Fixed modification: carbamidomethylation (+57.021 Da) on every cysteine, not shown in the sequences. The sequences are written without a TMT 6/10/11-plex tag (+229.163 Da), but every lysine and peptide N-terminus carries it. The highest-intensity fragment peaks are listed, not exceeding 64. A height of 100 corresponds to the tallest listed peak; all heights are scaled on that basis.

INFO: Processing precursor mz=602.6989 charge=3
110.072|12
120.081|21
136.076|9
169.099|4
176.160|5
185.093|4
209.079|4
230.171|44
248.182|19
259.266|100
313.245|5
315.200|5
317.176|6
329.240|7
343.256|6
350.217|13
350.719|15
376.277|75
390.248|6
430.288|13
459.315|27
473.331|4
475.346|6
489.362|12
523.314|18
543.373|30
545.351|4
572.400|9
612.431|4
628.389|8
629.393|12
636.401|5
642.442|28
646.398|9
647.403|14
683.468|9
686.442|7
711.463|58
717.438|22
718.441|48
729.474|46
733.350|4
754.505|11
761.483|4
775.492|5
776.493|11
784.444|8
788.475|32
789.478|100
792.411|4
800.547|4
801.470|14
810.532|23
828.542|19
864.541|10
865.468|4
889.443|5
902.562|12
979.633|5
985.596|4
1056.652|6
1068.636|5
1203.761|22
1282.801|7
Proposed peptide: VTIVSVIDNLM[+15.9949]K (confidence 0.99)
Modified residues: oxidation on M11
Molecular formula: C75[13C]8H146N16[15N]2O23S
Calculated mass: 1805.0738 Da
Mass error: +0.6 ppm
Matched intensity: 41%
Cleavages seen: 11 of 11
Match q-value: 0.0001
Source protein: N-acetyl-gamma-glutamyl-phosphate reductase (argC, P23715)
Organism: Bacillus subtilis
Neutral mass: 1805.075 Da
Order not fixed by the main ion series: none
Fragment matches:
110.072|12 <?>
120.081|21 <?>
136.076|9 <?>
169.099|4 <?>
176.160|5 <?>
185.093|4 <?>
209.079|4 <?>
230.171|44 <tag ion>
248.182|19 <?>
259.266|100 <?>
313.245|5 <?>
315.200|5 <?>
317.176|6 <?>
329.240|7 <b1>
343.256|6 <?>
350.217|13 <?>
350.719|15 <?>
376.277|75 <y1>
390.248|6 <?>
430.288|13 <b2>
459.315|27 <y2-CH4SO>
473.331|4 <?>
475.346|6 <?>
489.362|12 <?>
523.314|18 <y2>
543.373|30 <b3>
545.351|4 <?>
572.400|9 <y3-CH4SO>
612.431|4 <?>
628.389|8 <?>
629.393|12 <?>
636.401|5 <y3>
642.442|28 <b4>
646.398|9 <?>
647.403|14 <?>
683.468|9 <?>
686.442|7 <y4-CH4SO>
711.463|58 <b5-H2O>
717.438|22 <?>
718.441|48 <?>
729.474|46 <b5>
733.350|4 <?>
754.505|11 <?>
761.483|4 <?>
775.492|5 <?>
776.493|11 <?>
784.444|8 <?>
788.475|32 <?>
789.478|100 <?>
792.411|4 <?>
800.547|4 <a6>
801.470|14 <y5-CH4SO>
810.532|23 <b6-H2O>
828.542|19 <b6>
864.541|10 <?>
865.468|4 <y5>
889.443|5 <?>
902.562|12 <?>
979.633|5 <?>
985.596|4 <?>
1056.652|6 <b8>
1068.636|5 <?>
1203.761|22 <?>
1282.801|7 <?>

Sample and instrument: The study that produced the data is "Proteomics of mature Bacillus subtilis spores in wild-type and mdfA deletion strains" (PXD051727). The material is from Bacillus subtilis PY79. Sample conditions: strain: PY79; material: mature spores; extract: high pH reversed-phase peptide fraction; fraction: 6. The digestion used trypsin. The data come from Orbitrap Fusion.